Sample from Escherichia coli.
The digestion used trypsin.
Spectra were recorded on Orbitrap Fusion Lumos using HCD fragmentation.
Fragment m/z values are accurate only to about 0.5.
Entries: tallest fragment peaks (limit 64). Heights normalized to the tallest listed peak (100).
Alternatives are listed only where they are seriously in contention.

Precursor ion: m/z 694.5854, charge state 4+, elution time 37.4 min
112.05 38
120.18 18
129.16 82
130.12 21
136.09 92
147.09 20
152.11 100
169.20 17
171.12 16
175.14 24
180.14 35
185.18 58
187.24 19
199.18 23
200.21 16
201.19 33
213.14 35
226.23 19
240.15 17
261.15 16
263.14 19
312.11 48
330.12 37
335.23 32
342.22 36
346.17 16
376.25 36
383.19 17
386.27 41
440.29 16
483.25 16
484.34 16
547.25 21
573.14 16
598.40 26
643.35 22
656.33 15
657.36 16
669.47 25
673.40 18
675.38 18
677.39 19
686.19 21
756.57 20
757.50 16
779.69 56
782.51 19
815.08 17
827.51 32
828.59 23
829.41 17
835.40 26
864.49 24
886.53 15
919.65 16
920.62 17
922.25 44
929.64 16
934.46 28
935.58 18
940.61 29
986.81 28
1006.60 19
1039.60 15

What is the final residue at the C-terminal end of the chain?
Residue: lysine (K).

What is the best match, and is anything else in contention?
1. LM(+15.99)DLTTLNDDDTDEKVIALC(+57.02)HQAK (99%)

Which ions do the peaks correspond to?
| m/z | ion |
|---|---|
| 129.16 | y1-H2O |
| 147.09 | y1 |
| 261.15 | b2 |
| 346.17 | y3 |
| 376.25 | b3 |
| 483.25 | y4 |
| 643.35 | y5 |
| 673.40 | b6-H2O |
| 756.57 | y6 |
| 827.51 | y7 |
| 929.64 | y16^2+ |
| 940.61 | y8 |
| 986.81 | y17^2+ |
| 1039.60 | y9 |

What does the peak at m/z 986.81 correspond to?
At m/z 986.81 the ion is y17^2+, which denotes the last 17 residues (NDDDTDEKVIALCHQAK), charge 2+.

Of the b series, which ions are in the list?
b2 and b3.

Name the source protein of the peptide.
Deoxyribose-phosphate aldolase (deoC, Q8XB36), residues 14 to 37.